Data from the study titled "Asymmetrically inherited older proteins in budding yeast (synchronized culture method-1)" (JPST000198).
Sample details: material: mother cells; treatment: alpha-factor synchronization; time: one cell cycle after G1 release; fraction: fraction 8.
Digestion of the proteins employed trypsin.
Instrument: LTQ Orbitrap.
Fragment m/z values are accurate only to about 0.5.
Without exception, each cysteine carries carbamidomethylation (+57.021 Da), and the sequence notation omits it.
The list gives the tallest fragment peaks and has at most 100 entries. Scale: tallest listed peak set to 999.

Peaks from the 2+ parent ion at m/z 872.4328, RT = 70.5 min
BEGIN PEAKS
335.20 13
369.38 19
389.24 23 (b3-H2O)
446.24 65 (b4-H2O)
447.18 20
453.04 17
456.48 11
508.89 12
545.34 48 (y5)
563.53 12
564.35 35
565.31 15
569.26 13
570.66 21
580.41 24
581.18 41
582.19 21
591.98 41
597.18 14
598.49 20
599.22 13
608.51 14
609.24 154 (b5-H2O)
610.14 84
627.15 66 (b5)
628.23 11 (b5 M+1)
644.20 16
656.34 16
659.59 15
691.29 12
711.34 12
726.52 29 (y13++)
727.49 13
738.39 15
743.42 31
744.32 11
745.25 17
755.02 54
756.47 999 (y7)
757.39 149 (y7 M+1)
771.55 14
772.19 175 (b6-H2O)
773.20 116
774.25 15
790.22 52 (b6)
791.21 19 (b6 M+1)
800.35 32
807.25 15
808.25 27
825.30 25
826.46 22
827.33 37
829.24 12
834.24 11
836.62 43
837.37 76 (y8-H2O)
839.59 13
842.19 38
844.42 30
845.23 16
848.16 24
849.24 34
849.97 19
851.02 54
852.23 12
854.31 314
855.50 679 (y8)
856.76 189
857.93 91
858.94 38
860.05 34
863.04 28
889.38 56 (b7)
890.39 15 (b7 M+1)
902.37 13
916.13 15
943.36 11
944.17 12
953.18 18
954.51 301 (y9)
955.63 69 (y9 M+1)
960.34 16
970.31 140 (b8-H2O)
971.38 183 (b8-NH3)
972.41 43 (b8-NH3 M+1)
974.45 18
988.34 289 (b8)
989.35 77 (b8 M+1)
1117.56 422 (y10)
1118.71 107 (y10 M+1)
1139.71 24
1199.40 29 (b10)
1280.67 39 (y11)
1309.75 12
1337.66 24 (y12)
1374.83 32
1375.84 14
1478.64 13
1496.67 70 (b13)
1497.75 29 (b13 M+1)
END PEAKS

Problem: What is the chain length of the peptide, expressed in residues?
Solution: It has 15 residues.

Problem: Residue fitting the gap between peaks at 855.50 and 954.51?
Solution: Delta = 99.01; match: valine (V) (residue mass 99.07).

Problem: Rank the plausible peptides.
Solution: {"EYNGYYVVPNPTVTK": 0.99}

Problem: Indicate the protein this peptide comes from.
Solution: Phosphoribomutase (PRM15, Q03262), residues 482 to 496.

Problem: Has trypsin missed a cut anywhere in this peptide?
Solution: The peptide contains none.